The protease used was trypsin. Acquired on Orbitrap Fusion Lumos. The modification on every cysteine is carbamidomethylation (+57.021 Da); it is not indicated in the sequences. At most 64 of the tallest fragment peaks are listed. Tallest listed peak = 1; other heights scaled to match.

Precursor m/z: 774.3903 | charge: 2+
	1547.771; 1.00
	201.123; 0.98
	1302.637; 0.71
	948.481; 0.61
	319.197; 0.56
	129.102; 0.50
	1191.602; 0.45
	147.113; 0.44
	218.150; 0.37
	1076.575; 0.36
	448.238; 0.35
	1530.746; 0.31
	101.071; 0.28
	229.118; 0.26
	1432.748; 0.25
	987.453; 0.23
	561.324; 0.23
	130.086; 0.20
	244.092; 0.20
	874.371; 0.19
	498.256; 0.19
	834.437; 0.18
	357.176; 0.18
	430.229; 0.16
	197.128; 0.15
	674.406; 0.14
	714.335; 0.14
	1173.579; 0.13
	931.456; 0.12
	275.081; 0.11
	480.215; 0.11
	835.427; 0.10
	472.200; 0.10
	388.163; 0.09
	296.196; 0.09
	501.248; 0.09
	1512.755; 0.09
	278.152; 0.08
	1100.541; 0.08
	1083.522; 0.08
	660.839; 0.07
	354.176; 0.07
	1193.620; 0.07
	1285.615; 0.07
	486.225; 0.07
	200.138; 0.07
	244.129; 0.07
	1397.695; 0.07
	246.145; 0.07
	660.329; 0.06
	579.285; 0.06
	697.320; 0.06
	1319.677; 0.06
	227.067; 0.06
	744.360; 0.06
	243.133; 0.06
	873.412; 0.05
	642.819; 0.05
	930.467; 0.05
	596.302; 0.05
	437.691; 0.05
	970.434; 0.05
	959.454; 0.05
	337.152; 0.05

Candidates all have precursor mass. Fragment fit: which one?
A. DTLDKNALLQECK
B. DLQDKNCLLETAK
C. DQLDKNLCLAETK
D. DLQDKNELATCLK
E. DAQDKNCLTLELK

B
Matched ions (b and y): 2 for A, 21 for B, 15 for C, 13 for D and 2 for E.

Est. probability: 0.99
Interpreted peaks: 1547.771 p | 201.123 a2 | 1302.637 y11-NH3 | 948.481 y8 | 319.197 y3 | 129.102 y1-H2O | 1191.602 y10 | 147.113 y1 | 218.150 y2 | 1076.575 y9 | 448.238 y4 | 101.071 immonium Q | 229.118 b2 | 1432.748 y12 | 987.453 b8 | 561.324 y5 | 130.086 y1-NH3 | 244.092 internal QD | 874.371 b7 | 834.437 y7 | 357.176 b3 | 430.229 y4-H2O | 674.406 y6 | 714.335 b6 | 931.456 y8-NH3 | 275.081 internal NC | 472.200 b4 | 388.163 internal NCL | 501.248 internal NCLL | 1100.541 b9 | 200.138 y2-H2O | 244.129 internal DK | 660.329 y11++ | 697.320 b6-NH3 | 243.133 internal LE | 930.467 y8-H2O | 596.302 y10++ | 437.691 b7++ | 970.434 b8-NH3 | 959.454 a8